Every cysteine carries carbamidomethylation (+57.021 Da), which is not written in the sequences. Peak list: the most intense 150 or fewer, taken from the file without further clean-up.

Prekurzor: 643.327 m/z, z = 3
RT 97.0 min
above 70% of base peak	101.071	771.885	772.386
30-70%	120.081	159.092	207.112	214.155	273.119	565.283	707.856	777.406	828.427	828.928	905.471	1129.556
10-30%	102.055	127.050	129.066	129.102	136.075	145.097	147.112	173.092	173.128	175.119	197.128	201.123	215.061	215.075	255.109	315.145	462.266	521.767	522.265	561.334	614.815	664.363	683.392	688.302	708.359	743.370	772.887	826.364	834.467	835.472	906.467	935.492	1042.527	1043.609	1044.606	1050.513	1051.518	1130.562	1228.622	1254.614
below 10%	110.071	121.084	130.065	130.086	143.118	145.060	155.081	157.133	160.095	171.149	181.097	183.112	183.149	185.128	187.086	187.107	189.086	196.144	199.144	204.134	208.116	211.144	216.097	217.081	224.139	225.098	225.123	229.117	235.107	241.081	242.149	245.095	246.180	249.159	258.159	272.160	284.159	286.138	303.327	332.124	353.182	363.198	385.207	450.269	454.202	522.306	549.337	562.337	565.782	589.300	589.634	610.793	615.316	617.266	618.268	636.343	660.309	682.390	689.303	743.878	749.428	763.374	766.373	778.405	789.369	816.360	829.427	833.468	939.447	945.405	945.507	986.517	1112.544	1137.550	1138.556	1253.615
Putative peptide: GSQIGAWVSHQSEVVTSR [0.99]
Theoretical neutral mass: 1926.9548 Da
Share of listed intensity explained: 60%
Neutral mass: 1926.959 Da
Marked peaks: y14++ = 771.885, y14++ isotope = 772.386, immonium Q = 101.071, y10 = 1129.556, y10++ = 565.283, y8 = 905.471, y12++ = 707.856, y15++ = 828.427, immonium W = 159.092, y15++ isotope = 828.928, y7 = 777.406, QI-CO internal = 214.155, b3 = 273.119, y9++ = 521.767, y9 = 1042.527, y10 isotope = 1130.562, b3-H2O = 255.109, GAW internal = 315.145, y12++ isotope = 708.359, y1 = 175.119, y14++ 2nd isotope = 772.887, y11++ = 614.815, VT internal = 201.123, y13++ = 743.370, GA internal = 129.066, b2-H2O = 127.050, y11 = 1228.622, y9++ isotope = 522.265, VT-CO internal = 173.128, y8 isotope = 906.467, y5 = 561.334, immonium E = 102.055, y4 = 462.266, QI internal = 242.149, immonium H = 110.071, y3 = 363.198, SQ internal = 216.097, y14-NH3++ = 763.374, VV-CO internal = 171.149, b12-H2O++ = 610.793, y15++ 2nd isotope = 829.427, y11++ isotope = 615.316, y7 isotope = 778.405, EV internal = 229.117, y10++ isotope = 565.782, SH internal = 225.098, TS internal = 189.086, immonium W isotope = 160.095, y5 isotope = 562.337, VT-H2O internal = 183.112, SE internal = 217.081, b2 = 145.060, VS internal = 187.107, VV internal = 199.144

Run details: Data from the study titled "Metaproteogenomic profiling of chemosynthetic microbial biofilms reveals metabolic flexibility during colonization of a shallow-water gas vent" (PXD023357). Protease for the digest: trypsin.